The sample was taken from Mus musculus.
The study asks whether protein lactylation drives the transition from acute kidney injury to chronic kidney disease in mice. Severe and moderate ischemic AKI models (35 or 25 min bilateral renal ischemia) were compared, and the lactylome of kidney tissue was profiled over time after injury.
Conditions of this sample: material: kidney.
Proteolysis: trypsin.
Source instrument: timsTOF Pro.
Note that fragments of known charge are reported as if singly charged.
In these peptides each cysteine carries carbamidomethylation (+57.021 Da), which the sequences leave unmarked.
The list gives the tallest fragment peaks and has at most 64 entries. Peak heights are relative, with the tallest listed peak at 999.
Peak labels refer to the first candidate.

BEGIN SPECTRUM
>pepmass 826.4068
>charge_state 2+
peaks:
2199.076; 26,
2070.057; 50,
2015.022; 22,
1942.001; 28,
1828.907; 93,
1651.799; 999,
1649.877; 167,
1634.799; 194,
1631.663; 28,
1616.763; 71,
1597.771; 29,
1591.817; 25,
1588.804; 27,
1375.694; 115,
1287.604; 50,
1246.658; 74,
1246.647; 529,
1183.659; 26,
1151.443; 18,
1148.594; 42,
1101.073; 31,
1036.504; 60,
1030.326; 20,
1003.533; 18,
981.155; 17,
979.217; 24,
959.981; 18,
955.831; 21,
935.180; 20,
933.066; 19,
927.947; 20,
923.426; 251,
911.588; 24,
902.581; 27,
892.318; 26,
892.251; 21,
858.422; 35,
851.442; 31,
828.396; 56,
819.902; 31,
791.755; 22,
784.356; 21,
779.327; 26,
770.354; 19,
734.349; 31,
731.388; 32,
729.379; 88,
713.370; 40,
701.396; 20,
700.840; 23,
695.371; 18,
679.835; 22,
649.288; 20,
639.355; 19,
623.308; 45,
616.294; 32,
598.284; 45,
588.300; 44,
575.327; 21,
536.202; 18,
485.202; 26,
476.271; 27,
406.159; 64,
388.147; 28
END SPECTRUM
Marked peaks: {"y3 +K[hydroxyisobutyryl]DK": 476.271, "y4 +M[Oxidation]": 623.308, "y6 +NW": 923.426, "y7 +L": 1036.504, "y9 +PL": 1246.647, "y10 +E": 1375.694, "b3 +EFE": 406.159, "b5 +PL": 616.294, "b6 +L": 729.379, "y10-NH3^2": 679.835, "b3-H2O": 388.147, "b4-H2O": 485.202, "b5-H2O": 598.284, "a5": 588.300, "precursor": 1651.799}
Interpretation: EFEPLLNWM[Oxidation]K[hydroxyisobutyryl]DK [85%] or EFEPLLNWM[Oxidation]KDK[hydroxyisobutyryl] [5%]
The peaks do not settle the modification site.
Explained intensity: 57%; Cleavages seen: 6 of 11; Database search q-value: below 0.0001; Source protein: Endoplasmin (Hsp90b1, P08113); Protein positions: 614-625; Measured neutral mass: 1650.799 Da